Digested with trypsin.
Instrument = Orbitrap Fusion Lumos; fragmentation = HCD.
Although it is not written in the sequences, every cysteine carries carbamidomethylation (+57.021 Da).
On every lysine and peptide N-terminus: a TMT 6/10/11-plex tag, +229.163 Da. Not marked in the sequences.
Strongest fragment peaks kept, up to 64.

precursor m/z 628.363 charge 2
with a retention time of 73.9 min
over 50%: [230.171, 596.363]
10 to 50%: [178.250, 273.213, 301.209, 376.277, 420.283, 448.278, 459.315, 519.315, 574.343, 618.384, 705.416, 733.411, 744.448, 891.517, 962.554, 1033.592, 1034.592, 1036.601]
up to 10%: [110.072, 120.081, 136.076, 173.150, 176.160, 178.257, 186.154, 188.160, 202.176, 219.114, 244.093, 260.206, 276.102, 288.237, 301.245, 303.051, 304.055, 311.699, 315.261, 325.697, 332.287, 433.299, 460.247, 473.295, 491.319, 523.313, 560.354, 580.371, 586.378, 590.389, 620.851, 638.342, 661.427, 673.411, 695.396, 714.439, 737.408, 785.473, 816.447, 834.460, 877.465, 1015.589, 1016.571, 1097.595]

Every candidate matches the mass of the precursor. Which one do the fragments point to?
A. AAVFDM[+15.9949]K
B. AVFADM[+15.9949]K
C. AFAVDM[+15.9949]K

C (AFAVDM[+15.9949]K). Matched fragment ions of the b and y series: 6 for A, 6 for B and 9 for C.

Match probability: 99%
Explained peaks:
* 596.363 = precursor-CH4SO(2+)
* 230.171 = whole tag
* 733.411 = b5
* 459.315 = y2-CH4SO
* 301.209 = b1
* 519.315 = b3
* 273.213 = a1
* 448.278 = b2
* 420.283 = a2
* 574.343 = y3-CH4SO
* 618.384 = b4
* 891.517 = y6-CH4SO
* 376.277 = y1
* 705.416 = a5
* 744.448 = y5-CH4SO
* 590.389 = a4
* 673.411 = y4-CH4SO
* 491.319 = a3
* 816.447 = b6-CH4SO
* 523.313 = y2
* 120.081 = immonium F
* 638.342 = y3
* 737.408 = y4